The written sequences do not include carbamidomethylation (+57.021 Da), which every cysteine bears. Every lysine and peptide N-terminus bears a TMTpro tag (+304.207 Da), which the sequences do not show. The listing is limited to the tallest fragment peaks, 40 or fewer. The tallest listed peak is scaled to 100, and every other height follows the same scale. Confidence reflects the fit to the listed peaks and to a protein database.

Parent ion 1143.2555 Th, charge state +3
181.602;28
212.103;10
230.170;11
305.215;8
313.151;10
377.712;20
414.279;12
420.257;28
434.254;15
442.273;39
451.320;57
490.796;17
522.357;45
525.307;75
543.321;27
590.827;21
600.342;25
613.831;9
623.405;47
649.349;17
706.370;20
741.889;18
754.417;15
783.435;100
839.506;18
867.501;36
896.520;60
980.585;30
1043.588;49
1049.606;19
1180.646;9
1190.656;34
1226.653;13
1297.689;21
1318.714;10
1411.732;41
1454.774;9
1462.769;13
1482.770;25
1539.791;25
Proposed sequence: HTGPGILS[Formyl]MANAGPNTNGSQFFICTAK - fairly confident, 85%
Modified residues: formylation on S8
Theoretical neutral mass: 3426.7310 Da
Mass error: +4.0 ppm
Cleavages seen: 20 of 26
Protein: Peptidyl-prolyl cis-trans isomerase A (Ppia, P17742)
Location: 92-118
Observed mass: 3426.745 Da
Order not fixed by the main ion series: P4-G5, S8-M9, P14-N17, G18-S19
Matched peaks: y4 (783.435), b2-H2O (525.307), y5 (896.520), y1 (451.320), y6 (1043.588), y3 (623.405), y2 (522.357), b11 (1411.732), b1 (442.273), b6 (867.501), y7 (1190.656), b7 (980.585), b2 (543.321), b3 (600.342), b12 (1482.770), b13 (1539.791), b10 (1297.689), b5²⁺ (377.712), b11²⁺ (706.370), b12²⁺ (741.889), a6 (839.506), b7²⁺ (490.796), b10²⁺ (649.349), b6²⁺ (434.254), b5 (754.417), b9 (1226.653), y10 (1462.769), a1 (414.279), y8 (1318.714), int(PNT) (313.151), int(PN) (212.103), a12 (1454.774), b9²⁺ (613.831), intact tag (305.215)

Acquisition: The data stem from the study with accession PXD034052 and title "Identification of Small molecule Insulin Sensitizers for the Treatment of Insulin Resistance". Sample organism: Mus musculus. Experimental condition: multiplex: pooled TMTpro-16plex channels of mixed experimental conditions. Cleaved with trypsin. Instrument = Orbitrap Eclipse; fragmentation = HCD.